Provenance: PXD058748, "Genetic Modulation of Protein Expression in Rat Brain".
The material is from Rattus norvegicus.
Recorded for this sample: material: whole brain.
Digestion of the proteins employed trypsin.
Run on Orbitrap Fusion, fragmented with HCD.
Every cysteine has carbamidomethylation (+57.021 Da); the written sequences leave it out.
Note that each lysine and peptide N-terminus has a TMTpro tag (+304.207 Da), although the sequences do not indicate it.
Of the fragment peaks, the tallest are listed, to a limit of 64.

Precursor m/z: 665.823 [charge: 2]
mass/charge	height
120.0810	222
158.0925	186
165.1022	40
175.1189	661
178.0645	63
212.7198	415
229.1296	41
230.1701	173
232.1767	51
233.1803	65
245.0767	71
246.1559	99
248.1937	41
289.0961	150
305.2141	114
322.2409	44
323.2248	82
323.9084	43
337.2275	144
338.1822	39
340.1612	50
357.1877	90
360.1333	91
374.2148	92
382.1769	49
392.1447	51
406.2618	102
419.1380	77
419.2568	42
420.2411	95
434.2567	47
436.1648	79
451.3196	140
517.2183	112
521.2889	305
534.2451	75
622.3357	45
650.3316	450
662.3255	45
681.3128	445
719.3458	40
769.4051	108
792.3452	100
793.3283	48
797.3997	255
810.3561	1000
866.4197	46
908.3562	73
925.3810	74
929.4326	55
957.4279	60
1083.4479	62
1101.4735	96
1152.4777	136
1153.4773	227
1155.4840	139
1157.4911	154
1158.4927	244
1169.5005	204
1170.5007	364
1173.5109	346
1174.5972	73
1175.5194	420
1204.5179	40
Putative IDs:
1. TDEFCQAR, probability 99%
Molecular formula: C49[13C]7H88N14[15N]2O19S; Monoisotopic mass: 1329.6308 Da; Bonds covered: 7 of 7; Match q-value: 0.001; Protein: LEM domain nuclear envelope protein 2 (Lemd2, A0ABK0LKT7); Protein positions: 244-251; Organism: Rattus norvegicus; Observed mass: 1329.631 Da; Stretches of unproven order: none
Assigned peaks:
175.1189  y1 +R
246.1559  y2 +A
374.2148  y3 +Q
534.2451  y4 +C
681.3128  y5 +F
810.3561  y6 +E
925.3810  y7 +D
406.2618  b1 +T
521.2889  b2 +D
650.3316  b3 +E
797.3997  b4 +F
957.4279  b5 +C
158.0925  y1-NH3
229.1296  y2-NH3
357.1877  y3-NH3
517.2183  y4-NH3
792.3452  y6-H2O
793.3283  y6-NH3
908.3562  y7-NH3
622.3357  a3
769.4051  a4
929.4326  a5
245.0767  int DE
289.0961  int CQ
360.1333  int CQA
392.1447  int DEF
436.1648  int FCQ
120.0810  imm F
305.2141  whole tag